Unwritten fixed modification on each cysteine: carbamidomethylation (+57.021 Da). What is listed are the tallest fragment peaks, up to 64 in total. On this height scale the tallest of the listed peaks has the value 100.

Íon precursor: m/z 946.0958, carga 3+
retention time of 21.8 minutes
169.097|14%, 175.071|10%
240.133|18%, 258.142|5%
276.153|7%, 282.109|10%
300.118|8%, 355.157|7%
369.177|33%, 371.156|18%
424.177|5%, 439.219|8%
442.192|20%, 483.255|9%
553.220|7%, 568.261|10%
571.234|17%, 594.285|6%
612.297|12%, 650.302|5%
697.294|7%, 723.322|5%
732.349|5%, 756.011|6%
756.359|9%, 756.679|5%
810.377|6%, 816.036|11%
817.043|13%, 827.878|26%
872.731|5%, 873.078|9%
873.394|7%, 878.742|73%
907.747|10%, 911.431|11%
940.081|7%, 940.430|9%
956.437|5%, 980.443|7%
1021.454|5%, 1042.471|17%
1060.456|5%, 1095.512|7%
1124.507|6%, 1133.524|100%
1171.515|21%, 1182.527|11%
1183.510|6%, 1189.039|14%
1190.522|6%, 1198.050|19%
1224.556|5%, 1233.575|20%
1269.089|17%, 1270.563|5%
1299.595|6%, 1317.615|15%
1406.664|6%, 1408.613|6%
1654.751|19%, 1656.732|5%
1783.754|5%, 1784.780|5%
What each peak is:
169.097 → internal PA
175.071 → a2
240.133 → internal PAA
258.142 → y2-H2O
276.153 → y2
282.109 → b3-H2O
300.118 → b3
355.157 → internal EPQ
369.177 → internal PAAE
371.156 → b4
424.177 → b5-H2O
439.219 → y3
442.192 → b5
483.255 → internal PQEK
553.220 → b6-H2O
568.261 → y4
571.234 → b6
594.285 → internal PAAEPQ
612.297 → internal PQEKE
650.302 → y10^2
697.294 → y5
810.377 → y6
827.878 → y13^2
878.742 → y22^3
907.747 → y23^3
911.431 → y7
940.081 → precursor-H2O^3
940.430 → precursor-NH3^3
956.437 → y15^2
1042.471 → y8
1124.507 → y18-H2O^2
1133.524 → y18^2
1171.515 → y9
1182.527 → b11
1189.039 → y19-H2O^2
1190.522 → b21-H2O^2
1198.050 → y19^2
1224.556 → y20-H2O^2
1233.575 → y20^2
1269.089 → y21^2
1299.595 → y10
1317.615 → y22^2
1408.613 → b13
1654.751 → y13
Putative peptide: DSPAAEPQEKEPEEKEMTLEEYEK (prob. 0.99)
Formula: C120H186N28O49S; Theoretical neutral mass: 2835.2644 Da; Explained intensity: 84%; Bonds covered: 18 of 23; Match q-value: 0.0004; Precursor neutral mass: 2835.266 Da; Residues whose order the peaks leave open: P7-E9, K10-E11, P12-E13, E23-K24

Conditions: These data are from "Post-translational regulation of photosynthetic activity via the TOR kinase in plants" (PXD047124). This one is from Nicotiana benthamiana. The sample: material: leaf; treatment: AZD-8055 (TOR inhibitor); dose: 10 µM. Enzyme: trypsin. Measured on Q Exactive (HCD).